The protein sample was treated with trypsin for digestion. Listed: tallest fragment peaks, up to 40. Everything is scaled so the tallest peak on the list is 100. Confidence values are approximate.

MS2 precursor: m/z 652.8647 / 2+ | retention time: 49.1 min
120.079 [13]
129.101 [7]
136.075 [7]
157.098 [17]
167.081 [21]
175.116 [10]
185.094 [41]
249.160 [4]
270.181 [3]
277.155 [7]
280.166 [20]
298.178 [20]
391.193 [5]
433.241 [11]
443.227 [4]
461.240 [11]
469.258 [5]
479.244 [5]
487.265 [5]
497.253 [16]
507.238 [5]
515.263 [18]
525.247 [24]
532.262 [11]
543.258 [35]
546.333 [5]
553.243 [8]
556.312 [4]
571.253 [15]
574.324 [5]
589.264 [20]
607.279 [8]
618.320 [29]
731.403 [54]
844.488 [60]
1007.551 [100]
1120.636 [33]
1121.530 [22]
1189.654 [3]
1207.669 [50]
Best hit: PSIYLINLSER
Assignment confidence: confident, 99%
Other contenders: -
Molecular formula: C59H97N15O18
Calculated mass: 1303.7136 Da
Precursor error: +1.0 ppm
Explained intensity: 71%
Bonds covered: 8 of 10
Observed mass: 1303.715 Da
Residues the ladder does not order: N7-L8, S9-E10
Peaks accounted for:
1007.551,y8
844.488,y7
731.403,y6
1207.669,y10
185.094,b2
1120.636,y9
618.320,y5
167.081,b2-H2O
280.166,b3-H2O
298.178,b3
157.098,a2
433.241,a4
461.240,b4
175.116,y1
136.075,immonium Y
277.155,int. IY
391.193,y3
546.333,a5
574.324,b5
249.160,int. IY-CO
443.227,b4-H2O
556.312,b5-H2O
270.181,a3
1189.654,y10-H2O